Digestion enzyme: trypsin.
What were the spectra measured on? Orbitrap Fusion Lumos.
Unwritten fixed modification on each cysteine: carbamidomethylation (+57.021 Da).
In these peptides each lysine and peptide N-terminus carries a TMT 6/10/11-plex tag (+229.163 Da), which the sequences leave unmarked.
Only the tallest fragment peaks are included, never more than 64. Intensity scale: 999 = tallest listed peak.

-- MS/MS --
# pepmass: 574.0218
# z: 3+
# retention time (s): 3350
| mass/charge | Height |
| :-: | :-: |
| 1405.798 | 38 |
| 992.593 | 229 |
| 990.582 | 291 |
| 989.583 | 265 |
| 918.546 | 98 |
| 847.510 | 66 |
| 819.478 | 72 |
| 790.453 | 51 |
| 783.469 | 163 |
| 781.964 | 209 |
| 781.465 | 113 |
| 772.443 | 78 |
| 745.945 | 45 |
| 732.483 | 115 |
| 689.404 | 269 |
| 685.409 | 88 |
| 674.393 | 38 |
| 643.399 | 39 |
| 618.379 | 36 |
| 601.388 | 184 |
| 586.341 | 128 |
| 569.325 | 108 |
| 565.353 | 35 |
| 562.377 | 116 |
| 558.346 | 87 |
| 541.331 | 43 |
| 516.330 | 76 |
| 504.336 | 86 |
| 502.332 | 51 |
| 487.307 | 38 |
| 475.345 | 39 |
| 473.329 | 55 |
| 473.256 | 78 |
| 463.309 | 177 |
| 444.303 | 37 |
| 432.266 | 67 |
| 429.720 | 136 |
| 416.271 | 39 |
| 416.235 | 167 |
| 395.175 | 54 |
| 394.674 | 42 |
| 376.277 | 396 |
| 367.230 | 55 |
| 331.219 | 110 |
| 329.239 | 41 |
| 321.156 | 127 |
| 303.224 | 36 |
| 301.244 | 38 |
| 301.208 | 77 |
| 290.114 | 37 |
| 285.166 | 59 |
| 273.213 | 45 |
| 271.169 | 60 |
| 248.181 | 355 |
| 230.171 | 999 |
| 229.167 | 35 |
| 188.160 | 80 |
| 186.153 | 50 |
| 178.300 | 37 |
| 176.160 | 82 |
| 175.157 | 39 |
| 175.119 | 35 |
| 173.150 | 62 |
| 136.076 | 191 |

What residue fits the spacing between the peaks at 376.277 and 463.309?
The distance between the peaks is 87.032, which fits the residue mass of serine (S), 87.032.

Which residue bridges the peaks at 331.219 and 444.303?
Between the peaks lies a gap of 113.084, matching leucine or isoleucine (L/I), for which the residue mass is 113.084.

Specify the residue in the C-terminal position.
K, that is, lysine.

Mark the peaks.
376.277 y1 +K | 463.309 y2 +S | 689.404 y4 +PE | 331.219 b1 +T | 444.303 b2 +L | 674.393 b4 +ET | 516.330 b5^2 +K | 565.353 y6-H2O^2 | 303.224 a1 | 230.171 cleaved tag

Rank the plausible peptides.
TLETKPESK
Certainty: very strong
Probably co-isolated: ADGIVSK [z=2] - 416.235 b2 | 473.256 b3 | 562.377 y3 | 586.341 b4 | 685.409 b5 | 732.483 y5 | 772.443 b6 | 847.510 y6